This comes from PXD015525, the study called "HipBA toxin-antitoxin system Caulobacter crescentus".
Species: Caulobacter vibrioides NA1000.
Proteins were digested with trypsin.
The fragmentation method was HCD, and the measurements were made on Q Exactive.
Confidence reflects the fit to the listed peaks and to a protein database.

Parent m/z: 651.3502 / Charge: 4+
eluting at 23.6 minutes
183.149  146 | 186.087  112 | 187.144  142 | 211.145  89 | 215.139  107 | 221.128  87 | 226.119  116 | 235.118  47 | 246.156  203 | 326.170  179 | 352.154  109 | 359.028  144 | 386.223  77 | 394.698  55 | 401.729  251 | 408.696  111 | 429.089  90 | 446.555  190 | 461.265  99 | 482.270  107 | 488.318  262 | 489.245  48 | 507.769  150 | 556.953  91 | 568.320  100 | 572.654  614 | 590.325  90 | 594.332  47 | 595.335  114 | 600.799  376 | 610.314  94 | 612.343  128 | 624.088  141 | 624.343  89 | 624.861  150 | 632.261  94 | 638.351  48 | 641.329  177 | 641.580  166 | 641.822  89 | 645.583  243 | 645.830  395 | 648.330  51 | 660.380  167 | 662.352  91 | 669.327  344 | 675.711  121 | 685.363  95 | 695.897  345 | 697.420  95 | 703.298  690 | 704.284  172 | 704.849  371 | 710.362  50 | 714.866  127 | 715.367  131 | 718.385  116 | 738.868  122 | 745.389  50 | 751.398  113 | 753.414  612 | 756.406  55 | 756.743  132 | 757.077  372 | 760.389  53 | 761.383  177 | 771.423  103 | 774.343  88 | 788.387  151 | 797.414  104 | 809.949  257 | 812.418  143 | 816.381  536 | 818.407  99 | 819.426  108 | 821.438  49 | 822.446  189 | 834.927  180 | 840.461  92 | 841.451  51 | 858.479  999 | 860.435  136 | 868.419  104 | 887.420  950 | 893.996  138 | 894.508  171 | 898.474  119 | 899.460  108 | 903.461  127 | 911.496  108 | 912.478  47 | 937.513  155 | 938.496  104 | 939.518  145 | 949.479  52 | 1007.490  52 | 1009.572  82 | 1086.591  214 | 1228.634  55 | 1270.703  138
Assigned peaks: 488.318 is y4 | 386.223 is y7^2 +PAD | 568.320 is y10^2 +ARH | 624.861 is y11^2 +I | 660.380 is y12^2 +A | 695.897 is y13^2 +A | 753.414 is y14^2 +D | 809.949 is y15^2 +L | 858.479 is y16^2 +P | 572.654 is y16^3 | 893.996 is y17^2 +A | 632.261 is b6 | 703.298 is b7 +A | 352.154 is b7^2 | 816.381 is b8 +L | 408.696 is b8^2 | 887.420 is b9 +A | 186.087 is b4-NH3^2 | 669.327 is b14-NH3^2 | 761.383 is b16-NH3^2 | 788.387 is a8 | 183.149 is int(PL-CO) | 187.144 is int(TL-CO) | 211.145 is int(PL) | 215.139 is int(TL) | 235.118 is int(HP) | 326.170 is int(PLD)
Sequence: SGRSDEALAPLDAAIARHPADVTLR
Estimated confidence: firm, 99%
Modified residues: none | Formula: C110H184N36O37 | Monoisotopic mass: 2601.3623 Da | Explained intensity: 45% | Bonds covered: 12 of 24 | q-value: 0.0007 | Neutral mass: 2601.372 Da